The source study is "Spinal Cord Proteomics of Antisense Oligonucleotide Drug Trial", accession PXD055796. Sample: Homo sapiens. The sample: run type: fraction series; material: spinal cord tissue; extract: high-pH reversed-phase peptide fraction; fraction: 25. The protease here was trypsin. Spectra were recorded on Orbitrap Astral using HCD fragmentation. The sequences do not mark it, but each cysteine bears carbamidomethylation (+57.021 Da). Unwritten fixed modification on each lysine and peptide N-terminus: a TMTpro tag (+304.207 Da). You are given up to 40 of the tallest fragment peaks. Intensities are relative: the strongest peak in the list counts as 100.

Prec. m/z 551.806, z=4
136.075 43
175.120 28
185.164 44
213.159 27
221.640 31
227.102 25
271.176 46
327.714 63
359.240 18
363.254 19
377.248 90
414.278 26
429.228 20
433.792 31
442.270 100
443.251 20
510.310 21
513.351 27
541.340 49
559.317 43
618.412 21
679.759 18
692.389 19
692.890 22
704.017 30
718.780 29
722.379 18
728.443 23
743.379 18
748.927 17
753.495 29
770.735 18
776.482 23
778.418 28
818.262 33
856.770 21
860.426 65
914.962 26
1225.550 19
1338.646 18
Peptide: HVLVILTDMSS[Dehydrated]YAEALR (prob. 0.25); alternatively HVLVILTDMS[Dehydrated]SYAEALR (prob. 0.25); alternatively HVLVILT[Dehydrated]DMSSYAEALR (prob. 0.25); alternatively HVLVILTD[Dehydrated]MSSYAEALR (prob. 0.15)
Peak identities for the leading candidate: 175.120 is y1+ | 359.240 is y3+ | 559.317 is y5+ | 722.379 is y6+ | 1225.550 is y11+ | 1338.646 is y12+ | 442.270 is b1+ | 221.640 is b1++ | 541.340 is b2+ | 271.176 is b2++ | 327.714 is b3++ | 753.495 is b4+ | 377.248 is b4++ | 433.792 is b5++ | 860.426 is y8-H2O+ | 414.278 is a1+ | 513.351 is a2+ | 185.164 is internal VL-CO | 213.159 is internal VL | 443.251 is internal ILTD | 136.075 is imm(Y)